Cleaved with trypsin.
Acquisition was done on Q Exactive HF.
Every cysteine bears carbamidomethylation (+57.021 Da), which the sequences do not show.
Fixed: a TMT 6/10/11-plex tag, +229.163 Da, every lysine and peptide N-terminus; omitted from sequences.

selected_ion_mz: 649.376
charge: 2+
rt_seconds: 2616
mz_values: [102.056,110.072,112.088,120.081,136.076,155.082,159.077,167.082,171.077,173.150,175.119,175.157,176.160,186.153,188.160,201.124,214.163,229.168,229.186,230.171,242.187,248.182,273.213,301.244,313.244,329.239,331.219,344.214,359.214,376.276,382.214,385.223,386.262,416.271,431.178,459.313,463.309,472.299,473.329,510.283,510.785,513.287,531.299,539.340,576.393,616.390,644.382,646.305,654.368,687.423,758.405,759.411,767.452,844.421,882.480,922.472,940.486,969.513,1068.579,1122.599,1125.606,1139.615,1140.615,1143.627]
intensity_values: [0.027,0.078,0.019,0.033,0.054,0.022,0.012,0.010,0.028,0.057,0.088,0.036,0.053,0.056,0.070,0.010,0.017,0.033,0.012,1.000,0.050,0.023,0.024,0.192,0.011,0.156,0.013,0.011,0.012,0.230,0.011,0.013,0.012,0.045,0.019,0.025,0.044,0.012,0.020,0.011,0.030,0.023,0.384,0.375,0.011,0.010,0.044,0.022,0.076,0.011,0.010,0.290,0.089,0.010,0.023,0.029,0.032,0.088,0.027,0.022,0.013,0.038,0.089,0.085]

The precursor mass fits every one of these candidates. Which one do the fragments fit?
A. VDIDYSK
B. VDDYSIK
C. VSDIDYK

(C)
Matched b and y ions per candidate: 5 for A, 5 for B and 12 for C.

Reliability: 0.99
Assignments: 376.276 -> y1; 539.340 -> y2; 654.368 -> y3; 767.452 -> y4; 882.480 -> y5; 969.513 -> y6; 329.239 -> b1; 416.271 -> b2; 531.299 -> b3; 644.382 -> b4; 759.411 -> b5; 922.472 -> b6; 513.287 -> b3-H2O; 301.244 -> a1; 616.390 -> a4; 431.178 -> int SDID; 136.076 -> imm Y; 230.171 -> cleaved tag